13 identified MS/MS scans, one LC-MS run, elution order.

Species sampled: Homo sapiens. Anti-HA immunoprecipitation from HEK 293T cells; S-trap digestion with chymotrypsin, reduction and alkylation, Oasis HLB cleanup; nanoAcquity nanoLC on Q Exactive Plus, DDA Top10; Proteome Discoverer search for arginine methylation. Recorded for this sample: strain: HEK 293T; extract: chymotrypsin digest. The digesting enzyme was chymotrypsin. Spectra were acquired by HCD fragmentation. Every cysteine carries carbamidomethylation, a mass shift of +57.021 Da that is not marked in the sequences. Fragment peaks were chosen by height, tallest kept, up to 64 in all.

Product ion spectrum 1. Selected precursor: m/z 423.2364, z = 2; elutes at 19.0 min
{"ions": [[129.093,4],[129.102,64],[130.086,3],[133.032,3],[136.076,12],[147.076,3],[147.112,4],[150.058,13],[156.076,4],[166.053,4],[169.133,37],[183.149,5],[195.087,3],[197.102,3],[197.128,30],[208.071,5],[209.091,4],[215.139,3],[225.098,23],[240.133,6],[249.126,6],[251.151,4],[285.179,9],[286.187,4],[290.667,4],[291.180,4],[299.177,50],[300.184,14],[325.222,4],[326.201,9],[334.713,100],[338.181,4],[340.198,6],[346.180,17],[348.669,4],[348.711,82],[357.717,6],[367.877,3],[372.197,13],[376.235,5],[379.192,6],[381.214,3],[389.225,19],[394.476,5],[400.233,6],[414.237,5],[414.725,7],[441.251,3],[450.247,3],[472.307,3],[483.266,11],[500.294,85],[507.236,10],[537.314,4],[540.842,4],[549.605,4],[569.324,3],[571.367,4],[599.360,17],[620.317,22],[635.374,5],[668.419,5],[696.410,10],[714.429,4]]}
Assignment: RSQKPVM
Estimated probability: 95%
Theoretical neutral mass: 844.4589 Da
Intensity explained: 37%
Cleavages seen: 4 of 6
Neutral mass: 844.458 Da
Fragment matches: 500.294 is b_4, 348.711 is b_6^2, 299.177 is b_5^2, 346.180 is y_3, 372.197 is b_3, 150.058 is y_1, 483.266 is b_4-NH3, 696.410 is b_6, 414.725 is parent-NH3^2, 340.198 is b_6-NH3^2, 249.126 is y_2, 668.419 is a_6, 325.222 is int KPV, 290.667 is b_5-NH3^2

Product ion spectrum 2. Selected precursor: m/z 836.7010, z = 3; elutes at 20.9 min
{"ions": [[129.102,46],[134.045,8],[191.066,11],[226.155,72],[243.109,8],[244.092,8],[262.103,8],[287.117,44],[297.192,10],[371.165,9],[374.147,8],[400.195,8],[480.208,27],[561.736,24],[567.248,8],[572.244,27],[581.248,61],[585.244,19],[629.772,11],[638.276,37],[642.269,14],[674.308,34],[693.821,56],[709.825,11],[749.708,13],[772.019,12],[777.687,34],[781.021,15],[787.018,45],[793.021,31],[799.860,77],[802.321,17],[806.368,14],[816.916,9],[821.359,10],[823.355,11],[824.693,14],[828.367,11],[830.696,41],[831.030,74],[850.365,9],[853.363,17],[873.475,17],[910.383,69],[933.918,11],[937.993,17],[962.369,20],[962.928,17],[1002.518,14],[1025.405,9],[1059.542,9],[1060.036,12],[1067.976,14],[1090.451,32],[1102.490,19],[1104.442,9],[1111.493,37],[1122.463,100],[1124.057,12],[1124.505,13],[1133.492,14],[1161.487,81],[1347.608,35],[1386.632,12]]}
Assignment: RNECNQCKAPKPDGPGGGPGGSHM
Estimated probability: 99%
Theoretical neutral mass: 2507.0852 Da
Intensity explained: 69%
Cleavages seen: 13 of 23
Neutral mass: 2507.081 Da
Fragment matches: 1122.463 is y_13, 1161.487 is b_9, 799.860 is b_13^2, 831.030 is parent-NH3^3, 226.155 is int PK, 910.383 is y_11, 581.248 is b_9^2, 693.821 is b_11^2, 287.117 is y_2, 830.696 is parent-H2O^3, 1111.493 is b_22^2, 1347.608 is y_15, 674.308 is y_15^2, 1090.451 is b_8, 572.244 is b_9-H2O^2, 561.736 is y_13^2, 1102.490 is b_22-H2O^2, 585.244 is y_6, 802.321 is b_6, 853.363 is y_10, 1133.492 is a_9, 1067.976 is b_21^2, 642.269 is y_7, 1386.632 is b_11, 629.772 is b_10^2, 828.367 is b_14^2, 933.918 is b_17^2, 709.825 is y_16^2, 297.192 is int KAP, 1104.442 is y_13-H2O, 1025.405 is y_12, 400.195 is b_3, 243.109 is int NQ, 374.147 is y_3, 244.092 is int NE

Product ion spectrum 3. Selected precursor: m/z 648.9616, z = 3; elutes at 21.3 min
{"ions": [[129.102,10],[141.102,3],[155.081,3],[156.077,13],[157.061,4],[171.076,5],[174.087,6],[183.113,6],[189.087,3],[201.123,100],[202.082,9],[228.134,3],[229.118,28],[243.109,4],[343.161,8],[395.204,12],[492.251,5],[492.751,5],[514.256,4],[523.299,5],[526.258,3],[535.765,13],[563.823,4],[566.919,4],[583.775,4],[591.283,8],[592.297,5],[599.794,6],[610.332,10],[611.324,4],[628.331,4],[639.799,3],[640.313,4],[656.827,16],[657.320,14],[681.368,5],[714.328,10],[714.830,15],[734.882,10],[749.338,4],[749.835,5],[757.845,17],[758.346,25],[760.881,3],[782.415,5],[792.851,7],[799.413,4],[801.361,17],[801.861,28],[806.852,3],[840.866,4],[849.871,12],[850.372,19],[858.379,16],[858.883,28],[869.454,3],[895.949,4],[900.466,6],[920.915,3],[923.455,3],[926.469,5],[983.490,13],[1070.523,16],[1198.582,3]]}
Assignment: DLNSSDNQSGGSTASKGRY via the M+1 peak
Estimated probability: 99%
Theoretical neutral mass: 1942.8617 Da
Intensity explained: 77%
Cleavages seen: 14 of 18
Neutral mass: 1943.863 Da (M+1 peak)
Fragment matches: 201.123 is a_2, 858.883 is y_17^2 iso1, 801.861 is y_16^2 iso1, 229.118 is b_2, 758.346 is y_15^2 iso1, 850.372 is y_17-NH3^2 iso1, 757.845 is y_15^2, 801.361 is y_16^2, 1070.523 is y_11, 858.379 is y_17^2, 714.830 is y_14^2 iso1, 983.490 is y_10, 535.765 is y_11^2, 849.871 is y_17-NH3^2, 395.204 is y_3, 714.328 is y_14^2, 610.332 is y_5, 202.082 is int NS, 343.161 is b_3, 591.283 is y_12-NH3^2, 792.851 is y_16-NH3^2, 174.087 is int NS-CO, 599.794 is y_12^2, 681.368 is y_6, 749.835 is y_15-NH3^2 iso1, 492.751 is y_10^2 iso1, 782.415 is y_7, 926.469 is y_9, 523.299 is y_4, 492.251 is y_10^2, 171.076 is int ST-H2O, 243.109 is int NQ, 749.338 is y_15-NH3^2, 189.087 is int ST, 869.454 is y_8, 1198.582 is y_12, 228.134 is int LN

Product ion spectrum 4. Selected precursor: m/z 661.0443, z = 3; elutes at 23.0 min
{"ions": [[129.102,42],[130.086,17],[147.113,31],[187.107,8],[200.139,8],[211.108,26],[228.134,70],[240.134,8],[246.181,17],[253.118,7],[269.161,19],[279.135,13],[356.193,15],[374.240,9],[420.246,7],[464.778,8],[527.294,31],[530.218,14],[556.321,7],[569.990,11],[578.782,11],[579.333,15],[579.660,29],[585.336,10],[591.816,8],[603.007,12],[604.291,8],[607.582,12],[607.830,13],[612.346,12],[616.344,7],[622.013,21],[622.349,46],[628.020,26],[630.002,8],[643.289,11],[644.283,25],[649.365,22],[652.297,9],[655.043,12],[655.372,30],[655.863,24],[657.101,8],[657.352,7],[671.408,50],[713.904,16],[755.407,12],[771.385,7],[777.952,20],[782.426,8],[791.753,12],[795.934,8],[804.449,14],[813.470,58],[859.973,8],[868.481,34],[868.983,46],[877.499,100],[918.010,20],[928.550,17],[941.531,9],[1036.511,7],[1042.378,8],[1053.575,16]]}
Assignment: VQQAKQRVDEKPSLGAVK
Estimated probability: 99%
Theoretical neutral mass: 1980.1116 Da
Intensity explained: 67%
Cleavages seen: 12 of 17
Neutral mass: 1980.111 Da
Fragment matches: 877.499 is y_16^2, 228.134 is b_2, 813.470 is y_15^2, 671.408 is y_7, 868.983 is y_16-NH3^2, 129.102 is y_1-H2O, 868.481 is b_16^2, 147.113 is y_1, 527.294 is b_9^2, 655.372 is parent-NH3^3, 211.108 is b_2-NH3, 628.020 is y_17^3, 655.863 is b_11^2, 777.952 is y_14^2, 918.010 is b_17^2, 269.161 is b_5-H2O^2, 246.181 is y_2, 928.550 is y_9, 130.086 is y_1-NH3, 713.904 is y_13^2, 1053.575 is b_9, 356.193 is b_3, 804.449 is b_14^2, 655.043 is parent-H2O^3, 585.336 is y_16^3, 941.531 is y_17^2, 374.240 is y_4, 795.934 is b_14-NH3^2, 200.139 is a_2, 591.816 is b_10^2, 464.778 is y_9^2, 420.246 is b_7^2

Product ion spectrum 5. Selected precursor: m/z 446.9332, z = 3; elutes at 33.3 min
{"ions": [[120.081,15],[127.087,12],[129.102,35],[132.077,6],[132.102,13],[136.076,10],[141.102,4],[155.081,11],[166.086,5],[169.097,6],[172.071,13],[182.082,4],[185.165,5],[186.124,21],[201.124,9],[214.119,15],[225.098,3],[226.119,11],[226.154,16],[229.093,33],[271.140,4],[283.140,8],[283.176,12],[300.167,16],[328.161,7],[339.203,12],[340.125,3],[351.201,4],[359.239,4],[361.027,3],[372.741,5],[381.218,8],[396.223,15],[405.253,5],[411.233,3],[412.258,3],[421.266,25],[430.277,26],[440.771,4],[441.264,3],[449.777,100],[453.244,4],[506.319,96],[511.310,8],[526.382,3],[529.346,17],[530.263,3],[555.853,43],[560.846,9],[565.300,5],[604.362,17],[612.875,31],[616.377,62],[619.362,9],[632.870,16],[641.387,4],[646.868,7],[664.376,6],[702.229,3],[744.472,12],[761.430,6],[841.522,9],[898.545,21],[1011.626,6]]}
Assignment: GGNVLGPKSVARIA
Estimated probability: 99%
Theoretical neutral mass: 1337.7779 Da
Intensity explained: 72%
Cleavages seen: 11 of 13
Neutral mass: 1337.778 Da
Fragment matches: 449.777 is y_9^2, 506.319 is y_10^2, 616.377 is y_6, 555.853 is y_11^2, 229.093 is b_3, 612.875 is y_12^2, 430.277 is y_4, 421.266 is y_8^2, 898.545 is y_9, 186.124 is int NV-CO, 529.346 is y_5, 604.362 is y_12-NH3^2, 300.167 is a_4, 632.870 is y_13-NH3^2, 226.154 is int PK, 214.119 is int NV, 172.071 is int GN, 127.087 is int GP-CO, 744.472 is y_7, 283.176 is int GPK, 155.081 is int GP, 841.522 is y_8, 328.161 is b_4, 1011.626 is y_10, 372.741 is y_7^2, 271.140 is int GNV, 359.239 is y_3, 440.771 is y_9-H2O^2, 641.387 is y_13^2, 412.258 is y_8-H2O^2

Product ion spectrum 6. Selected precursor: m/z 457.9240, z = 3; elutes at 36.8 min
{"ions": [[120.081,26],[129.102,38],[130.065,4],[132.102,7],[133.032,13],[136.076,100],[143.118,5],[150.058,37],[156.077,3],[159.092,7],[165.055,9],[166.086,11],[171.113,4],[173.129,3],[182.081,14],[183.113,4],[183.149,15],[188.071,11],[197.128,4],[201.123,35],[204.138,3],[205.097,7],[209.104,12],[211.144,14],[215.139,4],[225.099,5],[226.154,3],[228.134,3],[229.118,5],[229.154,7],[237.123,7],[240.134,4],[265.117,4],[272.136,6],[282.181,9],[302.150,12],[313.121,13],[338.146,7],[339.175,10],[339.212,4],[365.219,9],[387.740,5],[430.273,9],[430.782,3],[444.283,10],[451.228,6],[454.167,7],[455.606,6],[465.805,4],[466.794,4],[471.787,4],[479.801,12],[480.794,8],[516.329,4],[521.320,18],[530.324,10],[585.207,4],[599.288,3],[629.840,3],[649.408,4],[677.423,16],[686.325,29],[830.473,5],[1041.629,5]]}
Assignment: RKHGVVPLATYM
Estimated probability: 98%
Theoretical neutral mass: 1370.7493 Da
Intensity explained: 35%
Cleavages seen: 6 of 11
Neutral mass: 1370.750 Da
Fragment matches: 136.076 is immonium Y, 150.058 is y_1, 521.320 is b_10-H2O^2, 677.423 is b_6, 313.121 is y_2, 479.801 is b_9^2, 444.283 is b_8^2, 530.324 is b_10^2, 282.181 is int PLA, 387.740 is b_7^2, 1041.629 is b_10-H2O, 339.212 is b_6^2

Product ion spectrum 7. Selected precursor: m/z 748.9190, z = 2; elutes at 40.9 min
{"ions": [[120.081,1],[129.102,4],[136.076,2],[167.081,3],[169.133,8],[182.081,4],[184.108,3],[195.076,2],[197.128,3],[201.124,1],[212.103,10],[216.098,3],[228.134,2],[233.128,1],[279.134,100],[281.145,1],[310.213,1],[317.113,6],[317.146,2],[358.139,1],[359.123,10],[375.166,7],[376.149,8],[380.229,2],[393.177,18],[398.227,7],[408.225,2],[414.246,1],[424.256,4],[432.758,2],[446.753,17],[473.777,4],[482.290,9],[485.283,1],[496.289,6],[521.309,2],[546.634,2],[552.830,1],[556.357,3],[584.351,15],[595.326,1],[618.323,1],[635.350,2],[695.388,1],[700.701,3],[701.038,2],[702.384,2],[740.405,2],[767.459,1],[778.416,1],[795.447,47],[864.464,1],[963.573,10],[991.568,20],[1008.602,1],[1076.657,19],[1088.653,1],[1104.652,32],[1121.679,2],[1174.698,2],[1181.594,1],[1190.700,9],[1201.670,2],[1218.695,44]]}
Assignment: ASVRAVPNPVINPY
Estimated probability: 90%
Theoretical neutral mass: 1495.8147 Da
Intensity explained: 85%
Cleavages seen: 9 of 13
Neutral mass: 1495.823 Da
Fragment matches: 279.134 is y_2, 795.447 is b_8, 1218.695 is b_12, 1104.652 is b_11, 991.568 is b_10, 1076.657 is a_11, 393.177 is y_3, 446.753 is b_9^2, 584.351 is b_6, 212.103 is int PN, 963.573 is a_10, 1190.700 is a_12, 376.149 is y_3-NH3, 169.133 is int VP-CO, 398.227 is b_8^2, 375.166 is y_3-H2O, 496.289 is b_10^2, 424.256 is int NPVI, 182.081 is y_1, 197.128 is int VP, 556.357 is a_6, 184.108 is int PN-CO, 228.134 is int IN, 136.076 is immonium Y, 635.350 is int PNPVIN, 702.384 is y_6, 1201.670 is b_12-NH3, 408.225 is int VPNP, 740.405 is parent-NH3^2, 521.309 is int PNPVI, 485.283 is b_5, 414.246 is b_4, 552.830 is b_11^2, 310.213 is int PVI, 778.416 is b_8-NH3

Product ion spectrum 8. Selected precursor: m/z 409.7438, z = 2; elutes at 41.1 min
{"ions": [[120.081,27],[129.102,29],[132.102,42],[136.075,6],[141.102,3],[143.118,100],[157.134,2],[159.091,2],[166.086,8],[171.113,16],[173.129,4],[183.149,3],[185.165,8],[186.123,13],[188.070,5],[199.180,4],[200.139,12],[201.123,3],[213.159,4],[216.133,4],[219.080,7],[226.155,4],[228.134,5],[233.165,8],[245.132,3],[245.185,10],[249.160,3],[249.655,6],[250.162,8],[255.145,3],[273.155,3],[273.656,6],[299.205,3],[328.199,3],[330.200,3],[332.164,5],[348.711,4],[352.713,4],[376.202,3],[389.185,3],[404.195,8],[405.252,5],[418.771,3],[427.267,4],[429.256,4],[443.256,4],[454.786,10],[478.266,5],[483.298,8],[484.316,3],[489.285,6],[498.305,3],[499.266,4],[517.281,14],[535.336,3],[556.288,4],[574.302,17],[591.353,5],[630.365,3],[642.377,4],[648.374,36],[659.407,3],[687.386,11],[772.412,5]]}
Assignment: GIGKSMLL
Estimated probability: 99%
Theoretical neutral mass: 817.4732 Da
Intensity explained: 56%
Cleavages seen: 5 of 7
Neutral mass: 817.473 Da
Fragment matches: 143.118 is a_2, 132.102 is y_1, 648.374 is y_6, 574.302 is b_6, 171.113 is b_2, 186.123 is int GK, 200.139 is a_3, 687.386 is b_7, 245.185 is y_2, 404.195 is int GKSM, 219.080 is int SM, 591.353 is y_5, 332.164 is int SML, 228.134 is b_3, 443.256 is b_5, 216.133 is int KS, 556.288 is b_6-H2O, 630.365 is y_6-H2O, 255.145 is int GKS-H2O, 299.205 is int IGK, 245.132 is int ML, 273.155 is int GKS

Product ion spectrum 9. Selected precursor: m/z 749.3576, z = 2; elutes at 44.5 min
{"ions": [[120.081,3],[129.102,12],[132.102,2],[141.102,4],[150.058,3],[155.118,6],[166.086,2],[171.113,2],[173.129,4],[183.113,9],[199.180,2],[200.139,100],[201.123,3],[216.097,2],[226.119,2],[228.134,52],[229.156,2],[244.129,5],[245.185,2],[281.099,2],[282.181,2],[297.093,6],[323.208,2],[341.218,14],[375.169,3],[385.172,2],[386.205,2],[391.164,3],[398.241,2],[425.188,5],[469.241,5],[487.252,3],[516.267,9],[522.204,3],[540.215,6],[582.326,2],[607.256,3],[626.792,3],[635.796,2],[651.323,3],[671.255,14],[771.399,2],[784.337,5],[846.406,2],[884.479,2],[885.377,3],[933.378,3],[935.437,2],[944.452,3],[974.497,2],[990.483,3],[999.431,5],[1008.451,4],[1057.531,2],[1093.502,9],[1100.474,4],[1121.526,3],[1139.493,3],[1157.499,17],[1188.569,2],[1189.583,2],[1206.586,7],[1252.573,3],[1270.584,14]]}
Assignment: NILGTNTIMDKM(+15.99)M
Estimated probability: 90%
Alternative assignments: NILGTNTIMDKMM(+15.99) [5%]
The peaks do not settle the modification site.
Theoretical neutral mass: 1496.7037 Da
Intensity explained: 72%
Cleavages seen: 10 of 12
Neutral mass: 1496.701 Da
Fragment matches under the best match: 200.139 is a_2, 228.134 is b_2, 1157.499 is y_10, 1270.584 is y_11, 671.255 is y_5, 341.218 is b_3, 1093.502 is y_10-CH4SO, 1206.586 is y_11-CH4SO, 540.215 is y_4, 297.093 is y_2, 784.337 is y_6, 244.129 is int DK, 425.188 is y_3, 999.431 is y_8, 1100.474 is y_9, 375.169 is int MDK, 1139.493 is y_10-H2O, 150.058 is y_1, 391.164 is int DKM(+15.99), 522.204 is y_4-H2O, 1252.573 is y_11-H2O, 626.792 is y_11-H2O^2, 607.256 is y_5-CH4SO, 171.113 is int LG, 323.208 is b_3-H2O, 216.097 is int TN, 386.205 is int LGTN, 635.796 is y_11^2, 935.437 is y_8-CH4SO, 398.241 is b_4

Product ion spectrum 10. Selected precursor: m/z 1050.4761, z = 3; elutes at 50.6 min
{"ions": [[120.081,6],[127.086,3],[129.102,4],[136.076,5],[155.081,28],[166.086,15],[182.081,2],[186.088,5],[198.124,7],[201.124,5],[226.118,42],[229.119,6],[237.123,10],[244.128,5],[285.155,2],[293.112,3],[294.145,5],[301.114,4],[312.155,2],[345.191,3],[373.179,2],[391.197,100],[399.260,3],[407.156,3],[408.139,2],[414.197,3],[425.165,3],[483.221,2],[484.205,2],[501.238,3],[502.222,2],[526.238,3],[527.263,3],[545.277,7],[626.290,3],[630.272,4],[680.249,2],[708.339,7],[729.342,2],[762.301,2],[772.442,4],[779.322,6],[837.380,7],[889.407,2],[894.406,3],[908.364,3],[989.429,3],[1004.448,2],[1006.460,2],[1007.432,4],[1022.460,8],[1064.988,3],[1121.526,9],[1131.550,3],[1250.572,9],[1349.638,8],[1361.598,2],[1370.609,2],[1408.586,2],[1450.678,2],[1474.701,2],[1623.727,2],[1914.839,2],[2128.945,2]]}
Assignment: GMDKIYEGQVEVTGDEYNVESIDGQPGAF via the M+2 peak
Estimated probability: 90%
Alternative assignments: GMDKIYEGQVEVTGDEYN(+0.98)VESIDGQPGAF via the M+1 peak [5%]
Either deamidation, or the instrument picked a heavier isotope.
Theoretical neutral mass: 3146.4026 Da
Intensity explained: 80%
Cleavages seen: 14 of 28
Neutral mass: 3148.406 Da (M+2 peak)
Fragment matches under the best match: 391.197 is y_4, 226.118 is int QP, 155.081 is int PG, 166.086 is y_1, 237.123 is y_2, 1121.526 is b_10, 1250.572 is b_11, 1349.638 is b_12, 1022.460 is b_9, 837.380 is b_7, 545.277 is b_5, 708.339 is b_6, 198.124 is int QP-CO, 120.081 is immonium F, 229.119 is int VE, 244.128 is int DK, 201.124 is int VT, 136.076 is immonium Y, 294.145 is y_3, 186.088 is int GQ, 301.114 is int DGQ, 407.156 is int EYN, 414.197 is int EGQV, 894.406 is b_8, 127.086 is int PG-CO, 293.112 is int YE, 527.263 is b_5-H2O, 1370.609 is b_25-NH3^2, 285.155 is int GQV, 1914.839 is b_17, 1004.448 is b_9-H2O, 1450.678 is b_13, 408.139 is int DEY

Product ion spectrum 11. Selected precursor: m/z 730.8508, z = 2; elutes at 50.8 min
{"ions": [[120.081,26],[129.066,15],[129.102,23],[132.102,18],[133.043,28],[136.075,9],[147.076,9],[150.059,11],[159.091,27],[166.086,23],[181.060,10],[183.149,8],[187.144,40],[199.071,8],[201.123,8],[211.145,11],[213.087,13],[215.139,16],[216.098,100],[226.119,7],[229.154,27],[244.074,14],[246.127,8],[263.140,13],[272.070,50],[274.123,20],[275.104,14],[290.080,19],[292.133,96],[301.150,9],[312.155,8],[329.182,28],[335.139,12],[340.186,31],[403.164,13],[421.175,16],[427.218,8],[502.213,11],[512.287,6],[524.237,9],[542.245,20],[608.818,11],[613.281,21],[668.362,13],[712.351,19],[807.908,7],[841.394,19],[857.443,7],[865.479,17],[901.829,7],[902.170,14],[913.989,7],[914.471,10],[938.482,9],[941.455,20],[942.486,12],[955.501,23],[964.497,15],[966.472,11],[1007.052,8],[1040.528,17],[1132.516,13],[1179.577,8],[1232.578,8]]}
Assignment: SQLPLESDAVECL
Estimated probability: 99%
Theoretical neutral mass: 1459.6865 Da
Intensity explained: 42%
Cleavages seen: 7 of 12
Neutral mass: 1459.687 Da
Fragment matches: 216.098 is b_2, 292.133 is y_2, 340.186 is int PLE, 133.043 is immonium C(cam), 329.182 is b_3, 613.281 is int PLESDA, 542.245 is int PLESD, 941.455 is b_9, 274.123 is y_2-H2O, 132.102 is y_1, 1040.528 is b_10, 421.175 is y_3, 403.164 is y_3-H2O, 1132.516 is y_10, 668.362 is b_6, 427.218 is int PLES, 312.155 is b_3-NH3, 199.071 is b_2-NH3

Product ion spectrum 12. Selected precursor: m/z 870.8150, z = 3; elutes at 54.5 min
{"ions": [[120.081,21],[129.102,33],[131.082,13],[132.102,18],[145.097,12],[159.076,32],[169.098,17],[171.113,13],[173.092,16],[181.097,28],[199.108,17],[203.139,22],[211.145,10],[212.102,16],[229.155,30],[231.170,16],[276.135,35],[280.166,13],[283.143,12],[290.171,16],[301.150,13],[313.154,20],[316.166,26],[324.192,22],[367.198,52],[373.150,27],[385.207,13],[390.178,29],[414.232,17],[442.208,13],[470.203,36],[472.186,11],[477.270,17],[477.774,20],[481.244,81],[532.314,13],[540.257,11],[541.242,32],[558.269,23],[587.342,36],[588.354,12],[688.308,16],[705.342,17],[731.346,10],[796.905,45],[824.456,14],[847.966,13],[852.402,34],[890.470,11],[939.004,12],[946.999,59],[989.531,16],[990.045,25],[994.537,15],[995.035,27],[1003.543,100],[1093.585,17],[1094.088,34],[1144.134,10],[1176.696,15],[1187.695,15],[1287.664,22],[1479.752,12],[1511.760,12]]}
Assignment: TAAGILSAHKIIASSPEM(+15.99)NLPTVSAL via the M+2 peak
Estimated probability: 85%
Alternative assignments: something else [15%]
Theoretical neutral mass: 2607.3942 Da
Intensity explained: 15%
Cleavages seen: 10 of 25
Neutral mass: 2609.423 Da (M+2 peak)
Fragment matches: 587.342 is y_6, 203.139 is y_2, 132.102 is y_1, 414.232 is b_5, 173.092 is b_2, 290.171 is y_3, 989.531 is y_19-NH3^2, 1176.696 is b_12, 824.456 is b_17^2, 532.314 is b_11^2, 301.150 is b_4, 145.097 is a_2, 283.143 is b_4-H2O

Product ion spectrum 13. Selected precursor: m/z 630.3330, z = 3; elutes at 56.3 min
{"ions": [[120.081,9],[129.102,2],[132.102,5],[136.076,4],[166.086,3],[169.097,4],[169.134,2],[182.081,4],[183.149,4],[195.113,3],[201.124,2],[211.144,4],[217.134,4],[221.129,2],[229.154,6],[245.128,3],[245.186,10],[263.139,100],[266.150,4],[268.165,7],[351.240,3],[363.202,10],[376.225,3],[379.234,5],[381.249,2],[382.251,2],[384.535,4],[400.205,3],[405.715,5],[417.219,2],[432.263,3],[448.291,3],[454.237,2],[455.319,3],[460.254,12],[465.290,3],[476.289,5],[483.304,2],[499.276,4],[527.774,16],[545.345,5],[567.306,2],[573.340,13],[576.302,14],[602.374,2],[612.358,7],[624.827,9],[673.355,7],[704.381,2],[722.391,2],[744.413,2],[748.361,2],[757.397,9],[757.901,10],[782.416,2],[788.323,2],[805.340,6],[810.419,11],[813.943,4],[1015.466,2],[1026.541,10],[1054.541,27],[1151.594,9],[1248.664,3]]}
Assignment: SRQSHTLPFPPPPALPF
Estimated probability: 90%
Theoretical neutral mass: 1887.9996 Da
Intensity explained: 73%
Cleavages seen: 9 of 16
Neutral mass: 1887.977 Da
Fragment matches: 263.139 is y_2, 1054.541 is b_9, 527.774 is b_9^2, 576.302 is b_10^2, 573.340 is int PPPPAL, 460.254 is int PPPPA, 810.419 is b_7, 757.901 is b_14^2 iso1, 363.202 is int PPPA, 1026.541 is a_9, 757.397 is b_14^2, 1151.594 is b_10, 624.827 is b_11^2, 120.081 is immonium F, 673.355 is b_12^2, 379.234 is int PPAL, 405.715 is b_7^2, 476.289 is int PPPAL, 169.097 is int PA, 211.144 is int LP, 183.149 is int LP-CO, 813.943 is b_15^2, 266.150 is int PPA, 195.113 is int PP, 376.225 is y_3, 1248.664 is b_11, 245.128 is y_2-H2O, 166.086 is y_1, 454.237 is b_8^2